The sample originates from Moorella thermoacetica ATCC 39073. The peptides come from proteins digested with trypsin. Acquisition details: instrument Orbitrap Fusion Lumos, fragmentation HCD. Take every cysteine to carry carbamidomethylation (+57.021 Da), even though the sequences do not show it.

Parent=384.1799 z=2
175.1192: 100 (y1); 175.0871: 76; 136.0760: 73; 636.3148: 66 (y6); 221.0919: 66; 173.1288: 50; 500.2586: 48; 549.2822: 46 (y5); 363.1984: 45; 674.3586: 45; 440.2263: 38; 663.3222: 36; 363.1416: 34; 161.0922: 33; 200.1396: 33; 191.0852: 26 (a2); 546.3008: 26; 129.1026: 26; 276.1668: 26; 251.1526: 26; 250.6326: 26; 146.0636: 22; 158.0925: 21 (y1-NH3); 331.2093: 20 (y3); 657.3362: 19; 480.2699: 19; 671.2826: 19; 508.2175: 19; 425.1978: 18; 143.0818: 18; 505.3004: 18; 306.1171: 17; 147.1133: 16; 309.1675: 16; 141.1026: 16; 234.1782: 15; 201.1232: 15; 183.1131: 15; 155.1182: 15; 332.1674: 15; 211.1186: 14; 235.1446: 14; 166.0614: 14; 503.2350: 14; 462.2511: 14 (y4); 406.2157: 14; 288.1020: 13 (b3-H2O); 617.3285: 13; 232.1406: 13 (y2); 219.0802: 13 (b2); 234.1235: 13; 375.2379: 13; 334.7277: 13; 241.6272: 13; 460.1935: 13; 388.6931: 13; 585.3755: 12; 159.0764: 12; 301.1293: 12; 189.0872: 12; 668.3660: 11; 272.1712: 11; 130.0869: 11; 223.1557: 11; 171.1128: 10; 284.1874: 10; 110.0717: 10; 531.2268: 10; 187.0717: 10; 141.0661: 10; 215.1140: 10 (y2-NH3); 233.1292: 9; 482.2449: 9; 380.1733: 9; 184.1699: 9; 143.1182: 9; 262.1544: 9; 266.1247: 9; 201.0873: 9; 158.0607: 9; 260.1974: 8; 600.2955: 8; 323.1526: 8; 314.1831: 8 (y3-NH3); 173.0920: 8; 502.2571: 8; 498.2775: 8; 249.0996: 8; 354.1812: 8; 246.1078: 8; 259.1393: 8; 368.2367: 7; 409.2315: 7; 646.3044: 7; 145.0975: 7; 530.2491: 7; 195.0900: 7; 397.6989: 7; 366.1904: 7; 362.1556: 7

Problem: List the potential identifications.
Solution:
1) MSSMVGR | firm

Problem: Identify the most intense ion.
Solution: The ion at m/z 175.1192 is y1, corresponding to the last residue (R), charge 1+.

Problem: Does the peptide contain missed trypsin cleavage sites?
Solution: There are none.

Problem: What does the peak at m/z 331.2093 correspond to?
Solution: The ion y3 accounts for m/z 331.2093: the last 3 residues (VGR), charge 1+.